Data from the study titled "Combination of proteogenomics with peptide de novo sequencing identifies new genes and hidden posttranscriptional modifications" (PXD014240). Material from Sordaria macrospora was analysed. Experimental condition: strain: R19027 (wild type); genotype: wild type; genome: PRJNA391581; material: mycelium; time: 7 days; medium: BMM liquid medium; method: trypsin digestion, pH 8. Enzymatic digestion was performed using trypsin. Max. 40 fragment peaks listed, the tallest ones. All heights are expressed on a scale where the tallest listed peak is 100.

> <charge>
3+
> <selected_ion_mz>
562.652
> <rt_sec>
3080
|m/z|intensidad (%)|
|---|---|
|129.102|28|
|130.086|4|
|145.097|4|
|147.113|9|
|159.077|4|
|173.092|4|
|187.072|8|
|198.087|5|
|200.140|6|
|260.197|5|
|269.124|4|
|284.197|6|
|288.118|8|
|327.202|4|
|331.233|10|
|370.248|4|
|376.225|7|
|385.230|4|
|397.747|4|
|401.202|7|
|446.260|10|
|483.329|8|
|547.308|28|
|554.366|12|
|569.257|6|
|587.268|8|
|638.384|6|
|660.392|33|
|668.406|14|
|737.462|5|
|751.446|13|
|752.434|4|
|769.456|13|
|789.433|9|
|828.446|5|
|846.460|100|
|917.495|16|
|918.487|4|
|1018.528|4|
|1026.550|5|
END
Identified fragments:
y1 +K	147.113
y2 +I	260.197
y3 +A	331.233
y4 +D	446.260
y5 +T	547.308
y6 +L	660.392
y7 +E	789.433
y8 +G	846.460
y9 +A	917.495
y10 +T	1018.528
b2 +AK	200.140
b4 +GL	370.248
b5 +L	483.329
b6 +A	554.366
b7 +N	668.406
b8 +T	769.456
b8 2+	385.230
b11 +AGE	1026.550
y1-H2O	129.102
y1-NH3	130.086
y8-H2O	828.446
b8-H2O	751.446
b8-NH3	752.434
b8-H2O 2+	376.225
internal-TA-CO	145.097
internal-GE-CO	159.077
internal-TA	173.092
internal-GE	187.072
internal-GLL	284.197
internal-TDA	288.118
internal-GELT	401.202
Possible identities:
1) AKGLLANTAGELTDAIK: high, 99%
Modifications: none
Elemental formula: C73H128N20O25
Bond coverage: 14 of 16
Species: Sordaria macrospora
Observed mass: 1684.934 Da